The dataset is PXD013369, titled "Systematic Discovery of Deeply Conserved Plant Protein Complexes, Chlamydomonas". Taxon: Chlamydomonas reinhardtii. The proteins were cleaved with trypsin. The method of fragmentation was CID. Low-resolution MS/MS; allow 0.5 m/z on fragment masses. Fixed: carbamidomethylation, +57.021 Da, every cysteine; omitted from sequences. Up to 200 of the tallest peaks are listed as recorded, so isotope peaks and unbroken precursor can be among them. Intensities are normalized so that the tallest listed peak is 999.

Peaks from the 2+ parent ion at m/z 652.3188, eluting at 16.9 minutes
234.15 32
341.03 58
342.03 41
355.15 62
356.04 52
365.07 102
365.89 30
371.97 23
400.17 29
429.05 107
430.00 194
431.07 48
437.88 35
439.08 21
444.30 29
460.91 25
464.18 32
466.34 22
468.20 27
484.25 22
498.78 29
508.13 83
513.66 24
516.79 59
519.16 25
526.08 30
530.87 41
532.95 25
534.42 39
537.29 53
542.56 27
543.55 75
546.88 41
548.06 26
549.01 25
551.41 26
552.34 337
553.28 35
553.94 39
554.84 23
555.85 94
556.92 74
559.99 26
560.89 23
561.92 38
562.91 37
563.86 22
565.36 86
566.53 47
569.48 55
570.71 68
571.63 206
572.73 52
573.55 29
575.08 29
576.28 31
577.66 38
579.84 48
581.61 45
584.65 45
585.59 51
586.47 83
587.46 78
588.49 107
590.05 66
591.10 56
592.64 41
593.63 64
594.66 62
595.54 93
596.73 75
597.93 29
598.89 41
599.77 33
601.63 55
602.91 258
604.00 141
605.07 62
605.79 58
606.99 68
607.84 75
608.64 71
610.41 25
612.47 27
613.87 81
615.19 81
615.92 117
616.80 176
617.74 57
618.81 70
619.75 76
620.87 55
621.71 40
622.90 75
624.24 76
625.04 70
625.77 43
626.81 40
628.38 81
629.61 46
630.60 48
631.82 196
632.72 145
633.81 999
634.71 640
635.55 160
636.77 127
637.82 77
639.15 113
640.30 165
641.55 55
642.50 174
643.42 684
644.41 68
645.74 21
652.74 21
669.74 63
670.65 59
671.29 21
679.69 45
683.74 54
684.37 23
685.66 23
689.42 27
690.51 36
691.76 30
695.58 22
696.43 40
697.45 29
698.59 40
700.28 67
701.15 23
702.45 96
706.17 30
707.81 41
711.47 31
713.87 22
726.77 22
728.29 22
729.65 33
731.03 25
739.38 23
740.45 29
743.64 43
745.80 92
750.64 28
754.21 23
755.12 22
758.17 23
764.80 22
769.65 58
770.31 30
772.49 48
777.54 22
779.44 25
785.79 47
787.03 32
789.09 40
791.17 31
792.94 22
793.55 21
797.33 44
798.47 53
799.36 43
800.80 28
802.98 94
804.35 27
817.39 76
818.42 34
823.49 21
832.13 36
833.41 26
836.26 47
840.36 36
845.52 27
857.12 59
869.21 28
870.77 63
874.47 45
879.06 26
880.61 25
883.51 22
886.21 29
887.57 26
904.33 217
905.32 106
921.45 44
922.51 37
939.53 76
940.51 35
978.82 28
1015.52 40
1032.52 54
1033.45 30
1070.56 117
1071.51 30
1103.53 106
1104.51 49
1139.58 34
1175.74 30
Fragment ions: y2 (234.15); y3 (365.07); y3 13C (365.89); y4 (464.18); y10^2 (552.34); y5 (565.36); y11^2 (602.91); precursor-18^2 (643.42); y6 (702.45); b7 (739.38); b8 (840.36); y8 (904.33); y8 13C (905.32); b9 (939.53); b9 13C (940.51); y9 (1032.52); y9 13C (1033.45); b10 (1070.56); b10 13C (1071.51); y10 (1103.53); y10 13C (1104.51)
Possible sequences:
1) VTAQSDHTVMSK (0.99)
Modifications: none
Explained intensity: 19%
Bond coverage: 9 of 11
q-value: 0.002
Specificity: one end was not made by the enzyme
Stretches of unproven order: S5-D6, S11-K12